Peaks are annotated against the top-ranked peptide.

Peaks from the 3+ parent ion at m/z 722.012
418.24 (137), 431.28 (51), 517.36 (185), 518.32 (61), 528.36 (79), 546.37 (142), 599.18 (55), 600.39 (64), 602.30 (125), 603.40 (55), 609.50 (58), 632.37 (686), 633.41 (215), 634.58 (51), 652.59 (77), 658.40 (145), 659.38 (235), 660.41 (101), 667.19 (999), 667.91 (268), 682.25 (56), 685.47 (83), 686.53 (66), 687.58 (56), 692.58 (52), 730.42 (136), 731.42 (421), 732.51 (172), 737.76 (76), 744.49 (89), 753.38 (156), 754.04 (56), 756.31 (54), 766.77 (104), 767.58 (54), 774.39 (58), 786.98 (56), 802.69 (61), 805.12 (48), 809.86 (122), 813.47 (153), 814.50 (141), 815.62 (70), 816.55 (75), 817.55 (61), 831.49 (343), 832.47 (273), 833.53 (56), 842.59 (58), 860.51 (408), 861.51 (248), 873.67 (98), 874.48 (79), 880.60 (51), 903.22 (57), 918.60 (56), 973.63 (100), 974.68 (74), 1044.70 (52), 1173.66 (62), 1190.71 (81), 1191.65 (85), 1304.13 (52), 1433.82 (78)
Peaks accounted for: no assignments
Suggested sequence: no confident match
Precursor neutral mass: 2163.014 Da

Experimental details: Organism of origin: Haloferax volcanii. The study maps the protein-protein interaction network of archaeal translation initiation factors and RNA polymerase subunits in Haloferax volcanii. N-terminally His6-tagged baits were overproduced in deletion or wild-type strains, affinity isolated under high salt, and co-isolated proteins identified by LC-MS/MS, with DHFR-overproducing and empty-vector strains as negative controls, in three biological replicates. Experimental condition: material: cytoplasmic extract, nickel affinity eluate; extract: His6-tag co-affinity isolation, tryptic digest. The digestion used trypsin. Instrument: LTQ Orbitrap Velos; fragmentation: CID. Fragment masses are of low resolution, good to about 0.5 m/z.